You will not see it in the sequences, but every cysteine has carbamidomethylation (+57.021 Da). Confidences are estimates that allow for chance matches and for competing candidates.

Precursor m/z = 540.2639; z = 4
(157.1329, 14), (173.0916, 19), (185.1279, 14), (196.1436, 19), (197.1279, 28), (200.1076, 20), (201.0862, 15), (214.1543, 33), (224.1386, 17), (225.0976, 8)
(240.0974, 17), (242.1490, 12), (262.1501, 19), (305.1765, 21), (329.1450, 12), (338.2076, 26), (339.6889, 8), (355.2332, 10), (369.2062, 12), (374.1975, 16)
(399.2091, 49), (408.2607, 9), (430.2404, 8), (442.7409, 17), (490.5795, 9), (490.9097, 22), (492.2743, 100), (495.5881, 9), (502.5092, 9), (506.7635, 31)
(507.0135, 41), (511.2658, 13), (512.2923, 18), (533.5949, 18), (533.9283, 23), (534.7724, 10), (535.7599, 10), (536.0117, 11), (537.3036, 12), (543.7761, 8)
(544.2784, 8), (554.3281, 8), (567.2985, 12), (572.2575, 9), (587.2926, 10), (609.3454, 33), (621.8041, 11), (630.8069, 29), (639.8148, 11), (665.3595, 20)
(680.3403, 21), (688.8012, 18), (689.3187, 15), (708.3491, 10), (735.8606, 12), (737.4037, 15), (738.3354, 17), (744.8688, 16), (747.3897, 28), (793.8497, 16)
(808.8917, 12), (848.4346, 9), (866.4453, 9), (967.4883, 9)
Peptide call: QLLAEQVSSHTTSS[+79.9663]PLHSR [85%]; or QLLAEQVSSHTTS[+79.9663]SPLHSR [5%]
The fragments leave the site open.
Modified residues: phosphorylation on S14
Calculated monoisotopic mass: 2157.0216 Da
Share of listed intensity explained: 37%
Bonds covered: 8 of 18
Protein: Syntaxin-16 (Stx16, Q8BVI5)
Location: 22-40
Taxon: Mus musculus
Observed mass: 2157.026 Da
Stretches of unproven order: Q1-L2, A4-Q6, S8-S14, S18-R19
Peak labels under the best match:
mz,ion
399.2091,y3
609.3454,y5
214.1543,a2
338.2076,b3-NH3
305.1765,y5++
200.1076,y3++
665.3595,b6-H2O
262.1501,y2
512.2923,y4
688.8012,y12++
738.3354,y13++
224.1386,b2-H2O
793.8497,y14-NH3++
242.1490,b2
329.1450,internal-AEQ
537.3036,b5-H2O
639.8148,b12-NH3++
536.0117,p-H2O++++ M+1
535.7599,p-H2O++++
355.2332,b3
866.4453,y8-H3PO4
967.4883,y9-H3PO4
408.2607,b4-H2O
339.6889,y6-H3PO4++

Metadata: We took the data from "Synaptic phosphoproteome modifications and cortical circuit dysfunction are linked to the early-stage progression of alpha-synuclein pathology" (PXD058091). Source species: Mus musculus. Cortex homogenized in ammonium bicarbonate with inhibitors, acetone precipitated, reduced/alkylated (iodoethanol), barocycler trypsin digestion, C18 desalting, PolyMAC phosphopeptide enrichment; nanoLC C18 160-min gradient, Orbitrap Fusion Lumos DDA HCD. Experimental condition: strain: C57; material: sensorimotor cortex homogenate; treatment: alpha-synuclein preformed fibrils; time: 3 months post-injection; extract: phosphopeptide enrichment (PolyMAC). Enzyme used for proteolysis: trypsin. Setup: Orbitrap Fusion Lumos, HCD.